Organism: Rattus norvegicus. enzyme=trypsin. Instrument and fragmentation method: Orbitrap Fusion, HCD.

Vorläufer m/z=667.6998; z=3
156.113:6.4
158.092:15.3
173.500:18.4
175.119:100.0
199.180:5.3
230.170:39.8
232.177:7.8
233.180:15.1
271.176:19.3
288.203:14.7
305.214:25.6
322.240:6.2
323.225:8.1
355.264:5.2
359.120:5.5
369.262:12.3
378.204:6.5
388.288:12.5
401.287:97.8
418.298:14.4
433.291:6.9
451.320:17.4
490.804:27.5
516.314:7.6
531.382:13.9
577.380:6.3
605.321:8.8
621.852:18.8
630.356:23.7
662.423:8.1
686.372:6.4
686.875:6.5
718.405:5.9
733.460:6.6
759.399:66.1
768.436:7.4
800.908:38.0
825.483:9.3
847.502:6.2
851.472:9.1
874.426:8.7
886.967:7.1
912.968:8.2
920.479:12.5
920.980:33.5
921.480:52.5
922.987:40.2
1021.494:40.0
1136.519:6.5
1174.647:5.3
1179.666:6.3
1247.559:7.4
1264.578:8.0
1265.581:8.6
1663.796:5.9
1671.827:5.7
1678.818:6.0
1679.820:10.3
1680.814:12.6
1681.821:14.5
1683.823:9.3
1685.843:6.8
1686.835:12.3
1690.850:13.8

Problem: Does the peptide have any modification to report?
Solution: Yes, it is modified: a TMTpro tag on the N-terminus and a TMTpro tag on K1.

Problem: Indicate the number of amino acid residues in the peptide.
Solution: The peptide is 11 residues long.

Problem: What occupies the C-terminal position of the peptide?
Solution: R (arginine).

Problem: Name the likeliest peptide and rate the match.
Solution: (tmtpro)-K(tmtpro)QDFDENDILR, 99%

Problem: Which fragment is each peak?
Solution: y1-NH3 158.092, y1 175.119, y2-NH3 271.176, y2 288.203, tag ion 305.214, int. DEN 359.120, b1(2+) 369.262, y3 401.287, b2(2+) 433.291, b3(2+) 490.804, y4 516.314, b5(2+) 621.852, y5 630.356, b6(2+) 686.372, b6(2+) M+1 686.875, y6 759.399, b8(2+) 800.908, y7 874.426, y8 1021.494, y9 1136.519, y10-NH3 1247.559, y10 1264.578, y10 M+1 1265.581